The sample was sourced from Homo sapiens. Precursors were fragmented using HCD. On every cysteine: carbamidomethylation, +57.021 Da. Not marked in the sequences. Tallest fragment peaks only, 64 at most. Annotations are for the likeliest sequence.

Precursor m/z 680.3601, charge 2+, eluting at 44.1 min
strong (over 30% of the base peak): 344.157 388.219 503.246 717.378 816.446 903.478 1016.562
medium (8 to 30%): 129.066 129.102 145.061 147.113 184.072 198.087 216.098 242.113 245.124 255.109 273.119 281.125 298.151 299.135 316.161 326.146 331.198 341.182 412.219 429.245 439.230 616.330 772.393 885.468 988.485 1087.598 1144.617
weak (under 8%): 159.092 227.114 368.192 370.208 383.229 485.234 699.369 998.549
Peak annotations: y1 at 147.113; y3 at 331.198; y4 at 388.219; y5 at 503.246; y6 at 616.330; y7 at 717.378; y8 at 816.446; y9 at 903.478; y10 at 1016.562; y11 at 1087.598; y12 at 1144.617; b2 at 129.066; b3 at 216.098; b4 at 273.119; b5 at 344.157; y1-18 at 129.102; y4-18 at 370.208; y5-18 at 485.234; y7-18 at 699.369; y9-18 at 885.468; y10-18 at 998.549; b3-18 at 198.087; b4-18 at 255.109; b5-18 at 326.146; b6-18 at 439.230; a4 at 245.124; a5 at 316.161; int GS at 145.061; int GPS at 242.113
Peptide candidates:
1. AGSGALSVTIDGPSK, 0.99
Calculated monoisotopic mass: 1358.7042 Da
Precursor mass error: +1.1 ppm
Bond coverage: 12 of 14
Source protein: Filamin-C (FLNC, Q14315)
Taxon: Homo sapiens
Order not shown by the fragments: A1-G2, P13-S14